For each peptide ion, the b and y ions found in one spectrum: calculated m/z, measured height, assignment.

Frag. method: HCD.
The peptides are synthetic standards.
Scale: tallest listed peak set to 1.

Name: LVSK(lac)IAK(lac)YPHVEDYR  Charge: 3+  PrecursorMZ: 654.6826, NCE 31
(175.119 : 0.417) (y1)
(213.160 : 0.329) (b2)
(300.192 : 0.043) (b3)
(338.182 : 1.000) (y2)
(409.693 : 0.122) (y6(2+))
(453.209 : 0.050) (y3)
(458.220 : 0.227) (y7(2+))
(500.308 : 0.041) (b4)
(539.751 : 0.082) (y8(2+))
(582.252 : 0.063) (y4)
(613.392 : 0.024) (b5)
(639.809 : 0.148) (y9(2+))
(641.364 : 0.020) (b10(2+))
(675.328 : 0.481) (y10(2+))
(681.320 : 0.156) (y5)
(684.429 : 0.004) (b6)
(731.870 : 0.294) (y11(2+))
(818.379 : 0.040) (y6)
(831.928 : 0.190) (y12(2+))
(875.444 : 0.187) (y13(2+))
(915.432 : 0.754) (y7)
(1078.495 : 0.384) (y8)
(1278.611 : 0.053) (y9)
(1349.648 : 0.146) (y10)
(1462.733 : 0.060) (y11)

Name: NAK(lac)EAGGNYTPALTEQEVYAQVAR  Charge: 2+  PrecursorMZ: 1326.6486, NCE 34
(175.119 : 0.227) (y1)
(246.156 : 0.072) (y2)
(345.224 : 0.078) (y3)
(386.203 : 0.493) (b3)
(473.283 : 0.076) (y4)
(515.246 : 0.083) (b4)
(544.320 : 0.173) (y5)
(707.383 : 0.209) (y6)
(806.452 : 0.129) (y7)
(1063.553 : 0.111) (y9)
(1192.596 : 0.084) (y10)
(1293.643 : 0.246) (y11)
(1406.727 : 0.113) (y12)
(1574.817 : 1.000) (y14)
(1675.865 : 0.226) (y15)
(1838.928 : 0.123) (y16)

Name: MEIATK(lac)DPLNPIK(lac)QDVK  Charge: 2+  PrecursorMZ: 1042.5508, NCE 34
(147.113 : 0.157) (y1)
(246.181 : 0.128) (y2)
(261.090 : 1.000) (b2)
(361.208 : 0.093) (y3)
(374.174 : 0.298) (b3)
(445.212 : 0.108) (b4)
(489.267 : 0.123) (y4)
(546.259 : 0.028) (b5)
(689.383 : 0.374) (y5)
(802.467 : 0.034) (y6)
(899.520 : 0.705) (y7)
(1013.563 : 0.213) (y8)
(1223.699 : 0.554) (y10)
(1338.726 : 0.156) (y11)
(1538.842 : 0.052) (y12)
(1639.890 : 0.030) (y13)
(1710.927 : 0.026) (y14)

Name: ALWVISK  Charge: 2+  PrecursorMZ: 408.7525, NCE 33
(147.113 : 0.469) (y1)
(185.128 : 0.223) (b2)
(234.145 : 1.000) (y2)
(347.229 : 0.729) (y3)
(371.208 : 0.044) (b3)
(446.297 : 0.429) (y4)
(632.377 : 0.483) (y5)
(745.461 : 0.029) (y6)

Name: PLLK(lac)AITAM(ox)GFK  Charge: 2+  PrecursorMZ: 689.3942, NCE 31
(147.113 : 0.274) (y1)
(211.144 : 1.000) (b2)
(294.181 : 0.044) (y2)
(324.228 : 0.208) (b3)
(351.203 : 0.085) (y3)
(498.238 : 0.080) (y4)
(524.344 : 0.116) (b4)
(527.784 : 0.069) (y9(2+))
(595.381 : 0.046) (b5)
(640.868 : 0.024) (y11(2+))
(670.323 : 0.179) (y6)
(708.465 : 0.043) (b6)
(783.407 : 0.247) (y7)
(809.513 : 0.014) (b7)
(854.444 : 0.285) (y8)
(880.550 : 0.008) (b8)
(1027.586 : 0.007) (b9)
(1054.560 : 0.106) (y9)
(1084.607 : 0.006) (b10)
(1167.644 : 0.169) (y10)
(1280.728 : 0.038) (y11)

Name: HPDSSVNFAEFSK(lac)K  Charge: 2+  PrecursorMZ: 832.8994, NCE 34
(147.113 : 0.577) (y1)
(235.119 : 1.000) (b2)
(347.229 : 0.475) (y2)
(350.146 : 0.049) (b3)
(434.261 : 0.446) (y3)
(437.178 : 0.043) (b4)
(442.698 : 0.067) (b8(2+))
(478.217 : 0.042) (b9(2+))
(581.329 : 0.406) (y4)
(623.278 : 0.046) (b6)
(710.372 : 0.226) (y5)
(737.321 : 0.128) (b7)
(764.370 : 0.152) (y13(2+))
(781.409 : 0.261) (y6)
(884.390 : 0.097) (b8)
(928.477 : 0.201) (y7)
(955.427 : 0.165) (b9)
(1042.520 : 0.333) (y8)
(1084.469 : 0.221) (b10)
(1141.589 : 0.083) (y9)
(1228.621 : 0.094) (y10)
(1231.538 : 0.076) (b11)
(1315.653 : 0.243) (y11)
(1318.570 : 0.169) (b12)
(1430.680 : 0.298) (y12)
(1518.686 : 0.055) (b13)
(1527.733 : 0.326) (y13)

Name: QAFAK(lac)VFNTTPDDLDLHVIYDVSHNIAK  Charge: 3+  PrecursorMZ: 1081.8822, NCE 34
(147.113 : 0.697) (y1)
(200.103 : 0.713) (b2)
(218.150 : 0.239) (y2)
(347.171 : 1.000) (b3)
(418.208 : 0.678) (b4)
(445.277 : 0.388) (y4)
(582.336 : 0.252) (y5)
(618.325 : 0.351) (b5)
(669.368 : 0.298) (y6)
(717.393 : 0.224) (b6)
(768.436 : 0.355) (y7)
(883.463 : 0.413) (y8)
(1032.523 : 0.335) (y18(2+))
(1046.526 : 0.319) (y9)
(1159.611 : 0.627) (y10)
(1258.679 : 0.574) (y11)

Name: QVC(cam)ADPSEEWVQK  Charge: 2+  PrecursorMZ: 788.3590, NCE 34
(147.113 : 0.140) (y1)
(228.134 : 0.261) (b2)
(275.171 : 0.154) (y2)
(374.240 : 0.159) (y3)
(388.165 : 0.088) (b3)
(501.748 : 0.060) (y8(2+))
(560.319 : 0.200) (y4)
(689.362 : 0.116) (y5)
(818.404 : 0.041) (y6)
(905.436 : 0.121) (y7)
(1002.489 : 1.000) (y8)
(1117.516 : 0.188) (y9)
(1188.553 : 0.139) (y10)
(1348.584 : 0.205) (y11)

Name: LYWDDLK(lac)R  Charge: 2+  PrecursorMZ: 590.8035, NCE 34
(175.119 : 0.133) (y1)
(277.155 : 0.074) (b2)
(375.235 : 0.055) (y2)
(452.730 : 0.012) (y6(2+))
(488.319 : 0.199) (y3)
(534.261 : 0.008) (y7(2+))
(603.346 : 0.279) (y4)
(718.373 : 0.452) (y5)
(904.452 : 1.000) (y6)
(1067.516 : 0.189) (y7)

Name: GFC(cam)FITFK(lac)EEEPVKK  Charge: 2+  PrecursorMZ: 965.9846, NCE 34
(147.113 : 0.218) (y1)
(205.097 : 0.302) (b2)
(275.208 : 0.385) (y2)
(365.128 : 0.407) (b3)
(374.276 : 0.080) (y3)
(471.329 : 1.000) (y4)
(600.372 : 0.184) (y5)
(729.414 : 0.147) (y6)
(858.457 : 0.181) (y7)
(1058.573 : 0.295) (y8)
(1205.641 : 0.292) (y9)
(1306.689 : 0.766) (y10)
(1419.773 : 0.191) (y11)